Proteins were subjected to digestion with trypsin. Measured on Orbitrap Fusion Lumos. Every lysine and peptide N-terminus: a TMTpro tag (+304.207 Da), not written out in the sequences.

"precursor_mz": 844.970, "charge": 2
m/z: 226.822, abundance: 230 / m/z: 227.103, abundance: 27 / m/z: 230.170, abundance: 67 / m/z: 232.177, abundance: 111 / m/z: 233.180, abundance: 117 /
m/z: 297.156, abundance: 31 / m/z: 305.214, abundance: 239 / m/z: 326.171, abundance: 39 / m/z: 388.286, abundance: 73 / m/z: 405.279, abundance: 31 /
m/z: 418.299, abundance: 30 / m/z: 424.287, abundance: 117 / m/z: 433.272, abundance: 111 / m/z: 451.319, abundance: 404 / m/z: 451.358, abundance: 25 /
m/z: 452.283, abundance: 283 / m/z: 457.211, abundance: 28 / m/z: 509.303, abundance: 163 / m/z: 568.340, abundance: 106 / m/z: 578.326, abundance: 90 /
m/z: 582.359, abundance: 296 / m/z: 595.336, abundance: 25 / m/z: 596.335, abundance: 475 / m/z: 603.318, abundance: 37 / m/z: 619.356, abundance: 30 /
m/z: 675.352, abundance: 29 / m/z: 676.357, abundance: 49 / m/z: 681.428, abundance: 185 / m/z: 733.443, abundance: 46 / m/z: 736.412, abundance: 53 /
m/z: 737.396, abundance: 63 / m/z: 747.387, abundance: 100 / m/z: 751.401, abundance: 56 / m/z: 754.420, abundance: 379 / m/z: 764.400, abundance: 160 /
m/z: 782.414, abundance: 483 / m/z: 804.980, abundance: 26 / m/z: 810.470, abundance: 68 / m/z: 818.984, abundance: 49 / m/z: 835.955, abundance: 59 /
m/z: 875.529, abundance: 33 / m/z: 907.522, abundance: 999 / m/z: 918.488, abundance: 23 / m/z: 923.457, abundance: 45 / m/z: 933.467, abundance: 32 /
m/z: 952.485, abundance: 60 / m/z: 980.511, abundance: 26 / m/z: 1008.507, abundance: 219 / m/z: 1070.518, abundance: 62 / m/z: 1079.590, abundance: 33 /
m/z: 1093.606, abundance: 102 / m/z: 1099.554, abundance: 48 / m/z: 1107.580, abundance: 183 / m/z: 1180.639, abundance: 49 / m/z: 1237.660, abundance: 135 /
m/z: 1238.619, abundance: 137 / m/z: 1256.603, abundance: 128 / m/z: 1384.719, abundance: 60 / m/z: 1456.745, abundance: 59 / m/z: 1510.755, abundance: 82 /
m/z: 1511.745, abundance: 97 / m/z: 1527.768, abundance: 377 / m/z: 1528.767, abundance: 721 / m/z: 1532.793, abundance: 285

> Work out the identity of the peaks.
y1 451.319
y2 582.359
y3 681.428
y4 810.470
y5 907.522
y6 1093.606
y7 1180.639
y8 1237.660
b1 452.283
b2 509.303
b3 596.335
b4 782.414
b6 1008.507
b7 1107.580
b8 1238.619
b3-H2O 578.326
b4-H2O 764.400
a1 424.287
a3 568.340
a4 754.420
a6 980.511
a7 1079.590
parent-H2O(2+) 835.955
internal PE 227.103
internal PEV 326.171
internal PEVM 457.211
intact tag 305.214

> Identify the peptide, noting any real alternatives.
FGSWPEVMK, probability 99%
Probably co-isolated: QWFGEFISQSR [z=2] - b2 619.356, y6 737.396, y8 923.457, b5 952.485, y9 1070.518, b6 1099.554, y10 1256.603